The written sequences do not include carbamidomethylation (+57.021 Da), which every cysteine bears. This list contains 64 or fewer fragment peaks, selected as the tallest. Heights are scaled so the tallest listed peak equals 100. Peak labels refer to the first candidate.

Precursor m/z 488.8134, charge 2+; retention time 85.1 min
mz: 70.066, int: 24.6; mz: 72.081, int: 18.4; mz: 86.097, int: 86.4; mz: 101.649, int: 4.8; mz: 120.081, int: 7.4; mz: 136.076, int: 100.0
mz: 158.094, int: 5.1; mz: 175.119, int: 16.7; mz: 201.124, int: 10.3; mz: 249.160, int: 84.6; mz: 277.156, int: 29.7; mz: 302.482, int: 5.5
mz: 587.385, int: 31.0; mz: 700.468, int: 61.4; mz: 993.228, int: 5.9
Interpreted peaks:
| m/z | ion |
|---|---|
| 175.12 | y1 |
| 587.39 | y5 |
| 700.47 | y6 |
| 277.16 | b2 |
| 158.09 | y1-17 |
| 249.16 | a2 |
| 201.12 | int(LS) |
| 72.08 | imm. V |
| 86.10 | imm. L/I |
| 136.08 | imm. Y |
First choice: YLLSLIVR, probability 0.90
Modifications: none
Monoisotopic mass: 975.6117 Da
Share of listed intensity explained: 90%
Cleavages seen: 3 of 7
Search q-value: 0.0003
Measured neutral mass: 975.612 Da
Order not fixed by the main ion series: Y1-L2, S4-V7

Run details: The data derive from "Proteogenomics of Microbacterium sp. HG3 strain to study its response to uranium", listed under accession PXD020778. Sample: Microbacterium sp. Conditions of this sample: strain: HG3. Cleavage enzyme: trypsin. Instrument for these spectra: Q Exactive HF.